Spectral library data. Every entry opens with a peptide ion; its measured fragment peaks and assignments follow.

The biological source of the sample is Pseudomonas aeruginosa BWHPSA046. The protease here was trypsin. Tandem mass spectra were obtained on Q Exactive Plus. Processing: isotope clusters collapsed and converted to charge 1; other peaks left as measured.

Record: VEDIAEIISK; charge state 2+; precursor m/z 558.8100
[
- mass = 84.045; y = 11; id = E-18 immonium
- mass = 84.081; y = 10; id = K-17 immonium
- mass = 86.097; y = 100; id = L/I immonium
- mass = 87.056; y = 6
- mass = 88.040; y = 4; id = D immonium
- mass = 101.072; y = 6
- mass = 102.055; y = 12; id = E immonium
- mass = 110.072; y = 15
- mass = 115.087; y = 6
- mass = 120.081; y = 16
- mass = 127.087; y = 7
- mass = 129.103; y = 8; id = y1-18
- mass = 130.087; y = 5; id = y1-17
- mass = 136.076; y = 13
- mass = 143.082; y = 3
- mass = 143.118; y = 5
- mass = 147.113; y = 6; id = y1
- mass = 158.092; y = 3
- mass = 159.079; y = 3
- mass = 159.092; y = 9
- mass = 171.113; y = 3
- mass = 173.129; y = 9
- mass = 175.119; y = 12
- mass = 183.113; y = 4
- mass = 185.129; y = 4; id = int(IA)
- mass = 187.145; y = 7
- mass = 199.180; y = 4
- mass = 201.087; y = 3; id = int(AE)
- mass = 201.123; y = 51; id = a2
- mass = 215.139; y = 4
- mass = 229.118; y = 32; id = b2
- mass = 234.145; y = 13; id = y2
- mass = 239.115; y = 3
- mass = 245.077; y = 3; id = int(ED)
- mass = 246.156; y = 7
- mass = 300.156; y = 4; id = int(DIA)
- mass = 314.172; y = 7; id = int(IAE)
- mass = 344.144; y = 19; id = b3
- mass = 347.228; y = 10; id = y3
- mass = 358.160; y = 3; id = int(EDI)
- mass = 360.197; y = 3
- mass = 386.149; y = 4
- mass = 429.195; y = 14; id = int(EDIA)
- mass = 460.315; y = 8; id = y4
- mass = 515.366; y = 4
- mass = 542.285; y = 8
- mass = 589.355; y = 4; id = y5
- mass = 619.309; y = 3
- mass = 643.311; y = 3
- mass = 650.361; y = 13
- mass = 655.366; y = 2
- mass = 660.392; y = 23; id = y6
- mass = 676.375; y = 5
- mass = 702.359; y = 4
- mass = 719.384; y = 9
- mass = 734.059; y = 2
- mass = 773.478; y = 8; id = y7
- mass = 787.436; y = 4
- mass = 834.409; y = 3
- mass = 888.503; y = 42; id = y8
- mass = 913.491; y = 4
- mass = 944.410; y = 2
- mass = 999.540; y = 3; id = y9-18
- mass = 1017.546; y = 11; id = y9
]
Estimated confidence: confident, 99%

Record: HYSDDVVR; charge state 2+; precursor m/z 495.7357
[
- mass = 70.066; y = 2
- mass = 72.081; y = 5; id = V immonium
- mass = 83.061; y = 1
- mass = 84.081; y = 1
- mass = 86.097; y = 1
- mass = 110.072; y = 100; id = H immonium
- mass = 127.087; y = 1
- mass = 129.102; y = 1
- mass = 136.076; y = 6; id = Y immonium
- mass = 138.066; y = 8
- mass = 158.092; y = 2; id = y1-17
- mass = 175.087; y = 2
- mass = 175.119; y = 16; id = y1
- mass = 228.113; y = 5
- mass = 257.160; y = 2; id = y2-17
- mass = 273.134; y = 38; id = a2
- mass = 274.188; y = 1; id = y2
- mass = 301.129; y = 34; id = b2
- mass = 318.093; y = 2; id = int(SDD)
- mass = 340.141; y = 1
- mass = 373.255; y = 15; id = y3
- mass = 388.162; y = 2; id = b3
- mass = 417.160; y = 2; id = int(SDDV)
- mass = 481.156; y = 1; id = int(YSDD)
- mass = 488.283; y = 13; id = y4
- mass = 503.187; y = 1; id = b4
- mass = 603.309; y = 5; id = y5
- mass = 618.214; y = 4; id = b5
- mass = 672.329; y = 1; id = y6-18
- mass = 690.341; y = 61; id = y6
- mass = 717.280; y = 3; id = b6
- mass = 758.416; y = 2
- mass = 816.356; y = 1; id = b7
- mass = 835.384; y = 3
- mass = 853.404; y = 68; id = y7
- mass = 972.454; y = 12
- mass = 990.469; y = 74; id = precursor
]
Estimated confidence: confident, 99%

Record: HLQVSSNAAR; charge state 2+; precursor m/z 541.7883
[
- mass = 84.082; y = 12
- mass = 86.097; y = 10; id = L/I immonium
- mass = 99.883; y = 2
- mass = 101.071; y = 2; id = Q immonium
- mass = 110.072; y = 62; id = H immonium
- mass = 116.508; y = 2
- mass = 127.087; y = 2
- mass = 129.103; y = 10
- mass = 130.086; y = 3
- mass = 136.076; y = 6
- mass = 138.066; y = 6
- mass = 147.113; y = 10
- mass = 150.206; y = 2
- mass = 157.108; y = 2; id = y1-18
- mass = 158.093; y = 3; id = y1-17
- mass = 161.291; y = 2
- mass = 175.119; y = 13; id = y1
- mass = 187.107; y = 4; id = int(VS)
- mass = 218.151; y = 4
- mass = 223.155; y = 52; id = a2
- mass = 235.914; y = 2
- mass = 242.149; y = 3; id = int(LQ)
- mass = 246.155; y = 2; id = y2
- mass = 251.150; y = 58; id = b2
- mass = 299.665; y = 2
- mass = 301.057; y = 5
- mass = 328.209; y = 5
- mass = 361.199; y = 17; id = b3-18
- mass = 370.954; y = 7
- mass = 379.208; y = 2; id = b3
- mass = 434.718; y = 6
- mass = 442.216; y = 2
- mass = 485.246; y = 4
- mass = 498.291; y = 4
- mass = 504.781; y = 2
- mass = 511.282; y = 5
- mass = 524.271; y = 8
- mass = 532.253; y = 4
- mass = 533.274; y = 11; id = precursor-17^2+
- mass = 533.750; y = 2
- mass = 602.321; y = 5
- mass = 605.302; y = 15; id = y6
- mass = 681.329; y = 2
- mass = 700.352; y = 3
- mass = 704.367; y = 33; id = y7
- mass = 731.368; y = 6
- mass = 814.422; y = 4; id = y8-18
- mass = 815.407; y = 7
- mass = 832.424; y = 100; id = y8
- mass = 934.442; y = 2
- mass = 945.510; y = 25; id = y9
- mass = 946.502; y = 5
- mass = 1038.576; y = 15
- mass = 1080.548; y = 68
]
Estimated confidence: confident, 99%

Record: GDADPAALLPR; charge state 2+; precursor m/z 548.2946
[
- mass = 119.081; y = 6
- mass = 120.081; y = 23
- mass = 124.442; y = 3
- mass = 127.086; y = 22
- mass = 129.102; y = 10
- mass = 136.076; y = 18
- mass = 140.104; y = 3
- mass = 141.066; y = 3
- mass = 144.609; y = 3
- mass = 145.511; y = 2
- mass = 152.983; y = 3
- mass = 159.092; y = 4
- mass = 169.097; y = 8
- mass = 173.056; y = 10; id = b2
- mass = 175.119; y = 17; id = y1
- mass = 187.072; y = 4
- mass = 199.180; y = 5
- mass = 213.087; y = 3
- mass = 215.138; y = 3
- mass = 230.113; y = 9
- mass = 233.129; y = 10
- mass = 240.135; y = 6; id = int(PAA)
- mass = 244.093; y = 11; id = b3
- mass = 253.117; y = 3
- mass = 261.124; y = 6
- mass = 269.389; y = 3
- mass = 272.172; y = 8; id = y2
- mass = 302.102; y = 3
- mass = 354.217; y = 4
- mass = 359.121; y = 4; id = b4
- mass = 374.206; y = 8
- mass = 385.256; y = 6; id = y3
- mass = 393.834; y = 3
- mass = 460.949; y = 10
- mass = 498.339; y = 7; id = y4
- mass = 534.748; y = 3
- mass = 560.283; y = 12
- mass = 569.378; y = 9; id = y5
- mass = 576.306; y = 5
- mass = 608.312; y = 10
- mass = 609.329; y = 4
- mass = 628.786; y = 3
- mass = 635.317; y = 6
- mass = 640.417; y = 6; id = y6
- mass = 659.349; y = 5
- mass = 727.339; y = 12
- mass = 737.466; y = 100; id = y7
- mass = 775.424; y = 4
- mass = 818.408; y = 5
- mass = 924.927; y = 3
- mass = 934.469; y = 8
- mass = 1047.583; y = 4
- mass = 1172.435; y = 4
]
Estimated confidence: confident, 99%

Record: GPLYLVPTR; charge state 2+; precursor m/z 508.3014
[
- mass = 72.081; y = 36; id = V immonium
- mass = 81.051; y = 4
- mass = 84.045; y = 12
- mass = 84.082; y = 11
- mass = 86.097; y = 100; id = L/I immonium
- mass = 87.056; y = 4
- mass = 91.058; y = 24
- mass = 97.826; y = 5
- mass = 101.072; y = 13
- mass = 102.055; y = 10
- mass = 110.072; y = 7
- mass = 120.081; y = 20
- mass = 127.087; y = 38; id = a2
- mass = 129.103; y = 11
- mass = 136.076; y = 16; id = Y immonium
- mass = 143.118; y = 12
- mass = 147.581; y = 4
- mass = 149.045; y = 5
- mass = 155.082; y = 41; id = b2
- mass = 159.092; y = 11
- mass = 159.113; y = 9
- mass = 165.318; y = 4
- mass = 167.056; y = 16
- mass = 169.053; y = 8
- mass = 171.112; y = 6
- mass = 173.129; y = 22
- mass = 175.119; y = 26; id = y1
- mass = 185.165; y = 7
- mass = 194.049; y = 9
- mass = 200.103; y = 6
- mass = 201.124; y = 14
- mass = 238.120; y = 5
- mass = 240.170; y = 10; id = a3
- mass = 242.151; y = 4
- mass = 268.166; y = 20; id = b3
- mass = 272.175; y = 17
- mass = 277.156; y = 8; id = int(LY)
- mass = 300.170; y = 4
- mass = 301.058; y = 4
- mass = 302.060; y = 6
- mass = 330.168; y = 6
- mass = 345.223; y = 10
- mass = 356.194; y = 8; id = y3-17
- mass = 373.220; y = 10; id = y3
- mass = 384.495; y = 5
- mass = 401.980; y = 4
- mass = 402.983; y = 4
- mass = 403.983; y = 6
- mass = 418.036; y = 4
- mass = 419.995; y = 16
- mass = 420.993; y = 26
- mass = 421.992; y = 63
- mass = 472.286; y = 39; id = y4
- mass = 531.286; y = 7
- mass = 585.369; y = 50; id = y5
- mass = 603.320; y = 6
- mass = 684.427; y = 21
- mass = 716.407; y = 21
- mass = 718.395; y = 4
- mass = 748.431; y = 44; id = y6
- mass = 802.440; y = 7
- mass = 814.476; y = 10
- mass = 828.436; y = 4
- mass = 861.516; y = 8; id = y7
]
Estimated confidence: confident, 99%

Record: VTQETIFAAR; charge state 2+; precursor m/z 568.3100
[
- mass = 84.045; y = 3; id = E-18 immonium
- mass = 84.081; y = 4
- mass = 86.097; y = 22; id = L/I immonium
- mass = 87.056; y = 2
- mass = 101.072; y = 5; id = Q immonium
- mass = 102.056; y = 2; id = E immonium
- mass = 110.072; y = 3
- mass = 112.087; y = 1; id = R-17 immonium
- mass = 113.071; y = 4
- mass = 120.081; y = 7; id = F immonium
- mass = 127.087; y = 6
- mass = 129.102; y = 3
- mass = 136.076; y = 7
- mass = 155.081; y = 1
- mass = 158.092; y = 2; id = y1-17
- mass = 172.108; y = 1
- mass = 173.128; y = 5; id = a2
- mass = 175.119; y = 9; id = y1
- mass = 183.113; y = 2; id = b2-18
- mass = 185.165; y = 1
- mass = 186.087; y = 2
- mass = 200.104; y = 1
- mass = 201.123; y = 4; id = b2
- mass = 230.114; y = 3
- mass = 230.150; y = 1
- mass = 330.145; y = 2
- mass = 338.183; y = 4
- mass = 340.132; y = 2
- mass = 401.183; y = 2
- mass = 409.220; y = 1
- mass = 464.263; y = 5; id = y4
- mass = 467.225; y = 3
- mass = 497.251; y = 1
- mass = 504.246; y = 2
- mass = 516.250; y = 2
- mass = 528.244; y = 2
- mass = 531.255; y = 3
- mass = 535.753; y = 2
- mass = 536.263; y = 2
- mass = 537.254; y = 2
- mass = 558.274; y = 5
- mass = 577.344; y = 3; id = y5
- mass = 580.310; y = 2
- mass = 651.341; y = 4
- mass = 657.361; y = 1
- mass = 660.318; y = 1
- mass = 661.347; y = 1
- mass = 678.390; y = 7; id = y6
- mass = 692.409; y = 1
- mass = 696.865; y = 1
- mass = 766.372; y = 4
- mass = 767.372; y = 5
- mass = 807.435; y = 7; id = y7
- mass = 845.401; y = 2
- mass = 916.437; y = 5
- mass = 917.483; y = 5; id = y8-18
- mass = 918.457; y = 2
- mass = 929.437; y = 2
- mass = 935.493; y = 7; id = y8
- mass = 1001.467; y = 2
- mass = 1013.472; y = 3
- mass = 1025.480; y = 4
- mass = 1043.497; y = 7
- mass = 1133.556; y = 100
]
Estimated confidence: confident, 99%